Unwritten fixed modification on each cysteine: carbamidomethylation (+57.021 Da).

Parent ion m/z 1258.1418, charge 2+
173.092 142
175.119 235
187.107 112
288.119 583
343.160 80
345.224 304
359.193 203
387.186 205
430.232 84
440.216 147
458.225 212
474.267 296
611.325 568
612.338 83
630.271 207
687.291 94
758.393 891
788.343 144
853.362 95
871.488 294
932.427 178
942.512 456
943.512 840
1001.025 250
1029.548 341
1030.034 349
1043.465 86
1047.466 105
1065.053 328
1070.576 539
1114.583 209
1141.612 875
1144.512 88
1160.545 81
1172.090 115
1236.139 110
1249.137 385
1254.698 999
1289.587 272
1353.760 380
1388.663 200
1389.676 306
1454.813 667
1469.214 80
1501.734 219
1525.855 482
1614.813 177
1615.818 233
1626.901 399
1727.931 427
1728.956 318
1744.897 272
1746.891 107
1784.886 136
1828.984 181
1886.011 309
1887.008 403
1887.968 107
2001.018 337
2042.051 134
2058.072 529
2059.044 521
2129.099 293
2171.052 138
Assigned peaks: 175.119 y1 +R; 345.224 y3 +GL; 474.267 y4 +E; 611.325 y5 +H; 758.393 y6 +F; 871.488 y7 +I; 942.512 y8 +A; 1070.576 y9 +Q; 1141.612 y10 +A; 1254.698 y11 +L; 1353.760 y12 +V; 1454.813 y13 +T; 1525.855 y14 +A; 1626.901 y15 +T; 1727.931 y16 +T; 1828.984 y17 +T; 1886.011 y18 +G; 943.512 y18++; 2001.018 y19 +D; 1001.025 y19++; 2058.072 y20 +G; 1029.548 y20++; 2129.099 y21 +A; 1065.053 y21++; 1114.583 y22++ +V; 1172.090 y23++ +D; 173.092 b2 +TA; 288.119 b3 +D; 387.186 b4 +V; 458.225 b5 +A; 630.271 b7 +GD; 687.291 b8 +G; 788.343 b9 +T; 2042.051 b21; 2171.052 b22 +E; 440.216 b5-H2O; 1043.465 b12-H2O; 1144.512 b13-H2O; 359.193 a4; 430.232 a5; 1249.137 precursor-H2O++; 343.160 DVAG internal; 1887.008 y18 isotope
Match: TADVAGDGTTTATVLAQAIFHEGLR, 0.99
Chemical formula: C108H175N31O38
Calculated monoisotopic mass: 2514.2714 Da
Intensity explained: 79%
Species: Aquifex aeolicus
Observed mass: 2514.269 Da

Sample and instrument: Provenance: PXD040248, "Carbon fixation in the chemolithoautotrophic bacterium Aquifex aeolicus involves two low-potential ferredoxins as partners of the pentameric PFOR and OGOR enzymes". The sample was sourced from Aquifex aeolicus. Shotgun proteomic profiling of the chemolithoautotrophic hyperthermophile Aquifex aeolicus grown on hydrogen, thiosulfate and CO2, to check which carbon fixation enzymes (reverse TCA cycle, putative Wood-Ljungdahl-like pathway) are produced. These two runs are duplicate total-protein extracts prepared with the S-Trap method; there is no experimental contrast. Sample details: strain: VF5; material: cells; medium: SME mineral medium with thiosulfate under H2/CO2; time: late exponential phase; extract: total protein extract (5% SDS), S-Trap digestion. The proteins underwent trypsin digestion. MS instrument: Q Exactive | fragmentation: HCD.